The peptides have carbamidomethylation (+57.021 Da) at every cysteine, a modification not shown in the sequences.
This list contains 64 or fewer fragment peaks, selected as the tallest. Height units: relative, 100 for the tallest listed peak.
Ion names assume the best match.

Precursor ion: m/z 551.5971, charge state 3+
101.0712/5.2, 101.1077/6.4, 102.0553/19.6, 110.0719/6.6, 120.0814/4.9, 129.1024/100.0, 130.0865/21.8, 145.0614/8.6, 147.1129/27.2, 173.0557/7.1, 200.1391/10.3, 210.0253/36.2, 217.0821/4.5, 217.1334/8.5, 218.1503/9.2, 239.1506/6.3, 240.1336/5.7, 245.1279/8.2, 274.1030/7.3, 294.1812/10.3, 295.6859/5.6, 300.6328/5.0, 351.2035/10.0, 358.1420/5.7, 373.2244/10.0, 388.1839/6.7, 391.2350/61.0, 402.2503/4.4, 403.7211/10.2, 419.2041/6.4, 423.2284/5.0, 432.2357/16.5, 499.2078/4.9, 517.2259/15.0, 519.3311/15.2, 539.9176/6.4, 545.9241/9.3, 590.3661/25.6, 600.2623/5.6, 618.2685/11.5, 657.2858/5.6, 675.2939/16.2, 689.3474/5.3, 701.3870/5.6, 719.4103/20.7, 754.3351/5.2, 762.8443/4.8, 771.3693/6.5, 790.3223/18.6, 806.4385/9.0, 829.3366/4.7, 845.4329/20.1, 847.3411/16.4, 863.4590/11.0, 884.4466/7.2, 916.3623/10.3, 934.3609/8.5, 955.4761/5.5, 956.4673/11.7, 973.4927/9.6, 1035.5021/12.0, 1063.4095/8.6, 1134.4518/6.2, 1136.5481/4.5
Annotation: y1 +K = 147.1129 | y2 +F = 294.1812 | y3 +P = 391.2350 | y4 +K = 519.3311 | y5 +A = 590.3661 | y5²⁺ = 295.6859 | y6 +E = 719.4103 | y7 +S = 806.4385 | y7²⁺ = 403.7211 | y8 +G = 863.4590 | y8²⁺ = 432.2357 | y10 +GD = 1035.5021 | y11 +T = 1136.5481 | y15²⁺ = 762.8443 | b4 = 388.1839 | b5 +E = 517.2259 | b6 +T = 618.2685 | b7 +G = 675.2939 | b8 +D = 790.3223 | b9 +G = 847.3411 | b10 +S = 934.3609 | b11 +E = 1063.4095 | b12 +A = 1134.4518 | y1-H2O = 129.1024 | y1-NH3 = 130.0865 | y3-H2O = 373.2244 | y6-H2O = 701.3870 | y6-H2O²⁺ = 351.2035 | y8-H2O²⁺ = 423.2284 | y15-NH3²⁺ = 754.3351 | b5-H2O = 499.2078 | b6-H2O = 600.2623 | b6-H2O²⁺ = 300.6328 | b7-H2O = 657.2858 | b9-H2O = 829.3366 | b10-H2O = 916.3623 | a1 = 101.1077 | parent-NH3³⁺ = 545.9241 | internal-GS = 145.0614 | internal-GD = 173.0557 | internal-AK = 200.1391 | internal-SE = 217.0821 | internal-PF-CO = 217.1334 | internal-PF = 245.1279 | internal-TGD = 274.1030 | Imm-E = 102.0553 | Imm-F = 120.0814
Best hit: KGSDETGDGSEAKPFK - high, 99%
Elemental formula: C69H109N19O28; Theoretical neutral mass: 1651.7689 Da; Explained intensity: 80%; Cleavages seen: 13 of 15; Residues the ladder does not order: G2-D4

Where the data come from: Proteins were cut into peptides with trypsin. Data were collected with HCD fragmentation on Q Exactive.